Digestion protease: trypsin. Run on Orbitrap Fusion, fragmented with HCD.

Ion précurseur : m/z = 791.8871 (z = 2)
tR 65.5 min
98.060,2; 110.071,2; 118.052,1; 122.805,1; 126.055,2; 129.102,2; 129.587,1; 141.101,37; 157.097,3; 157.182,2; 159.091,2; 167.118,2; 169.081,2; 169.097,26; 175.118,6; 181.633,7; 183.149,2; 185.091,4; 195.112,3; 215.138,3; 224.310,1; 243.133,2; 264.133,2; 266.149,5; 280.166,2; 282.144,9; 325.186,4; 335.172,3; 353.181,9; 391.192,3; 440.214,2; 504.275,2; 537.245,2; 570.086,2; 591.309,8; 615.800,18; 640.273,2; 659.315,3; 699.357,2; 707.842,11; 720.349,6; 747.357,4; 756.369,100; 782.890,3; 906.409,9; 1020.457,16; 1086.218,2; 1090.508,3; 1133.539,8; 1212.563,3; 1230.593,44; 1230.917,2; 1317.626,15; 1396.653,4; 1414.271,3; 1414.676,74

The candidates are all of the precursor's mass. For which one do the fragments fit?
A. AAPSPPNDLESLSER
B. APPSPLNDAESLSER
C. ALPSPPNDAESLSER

Choice B (APPSPLNDAESLSER). How many b and y ions match? 6 for A, 18 for B and 8 for C.

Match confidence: 0.99
Fragment assignments: y1 175.118 | y3 391.192 | y4 504.275 | y5 591.309 | y6 720.349 | y8 906.409 | y9 1020.457 | y10 1133.539 | y11 1230.593 | y11++ 615.800 | y12 1317.626 | y12++ 659.315 | y13 1414.676 | y13++ 707.842 | y14++ 756.369 | b2 169.097 | b3 266.149 | b4 353.181 | y13-H2O 1396.653 | y14-H2O++ 747.357 | b4-H2O 335.172 | a2 141.101 | a4 325.186 | int PS-CO 157.097 | int PP-CO 167.118 | int PS 185.091 | int PP 195.112 | int PPS-H2O 264.133 | int PPS 282.144 | int PLND 440.214